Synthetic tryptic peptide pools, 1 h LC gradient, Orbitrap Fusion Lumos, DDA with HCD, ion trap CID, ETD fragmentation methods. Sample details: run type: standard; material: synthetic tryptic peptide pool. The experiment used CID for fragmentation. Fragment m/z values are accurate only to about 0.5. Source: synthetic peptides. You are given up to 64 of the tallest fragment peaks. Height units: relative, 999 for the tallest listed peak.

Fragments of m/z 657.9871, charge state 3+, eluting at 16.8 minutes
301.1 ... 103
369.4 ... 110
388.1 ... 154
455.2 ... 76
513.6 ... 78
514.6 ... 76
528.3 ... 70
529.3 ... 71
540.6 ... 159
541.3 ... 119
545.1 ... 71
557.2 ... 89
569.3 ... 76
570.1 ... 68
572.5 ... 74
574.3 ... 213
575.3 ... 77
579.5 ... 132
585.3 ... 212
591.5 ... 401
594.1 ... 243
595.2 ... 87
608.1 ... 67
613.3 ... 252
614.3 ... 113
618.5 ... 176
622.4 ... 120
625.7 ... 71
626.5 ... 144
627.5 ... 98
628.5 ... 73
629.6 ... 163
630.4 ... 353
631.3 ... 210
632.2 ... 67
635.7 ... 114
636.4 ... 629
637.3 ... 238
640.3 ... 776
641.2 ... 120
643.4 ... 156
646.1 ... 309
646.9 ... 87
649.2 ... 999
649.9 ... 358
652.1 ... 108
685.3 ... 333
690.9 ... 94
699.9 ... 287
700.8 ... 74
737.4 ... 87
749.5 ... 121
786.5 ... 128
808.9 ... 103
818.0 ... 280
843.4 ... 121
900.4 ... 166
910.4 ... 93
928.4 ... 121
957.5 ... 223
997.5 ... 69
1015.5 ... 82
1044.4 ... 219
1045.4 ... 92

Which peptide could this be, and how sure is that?
SLHHVPDSASGM(+15.99)TPGLGHR
Match confidence: 0.99
Competing matches: none in contention

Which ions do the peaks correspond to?
636.4 y6; 737.4 y7; 699.9 y14^2+; 749.5 y15^2+; 818.0 y16^2+; 591.5 y17^3+; 574.3 b5; 786.5 b7; 545.1 b11^2+; 618.5 b12^2+; 369.4 y3 or y7^2+; 575.3 b5 isotope; 637.3 y6 isotope

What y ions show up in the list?
y6, y7, y14, y15, y16 and y17.

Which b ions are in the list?
b5, b7, b11 and b12.

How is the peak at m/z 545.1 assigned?
m/z 545.1 is assigned as b11^2+, that is, the first 11 residues (SLHHVPDSASG), charge 2+.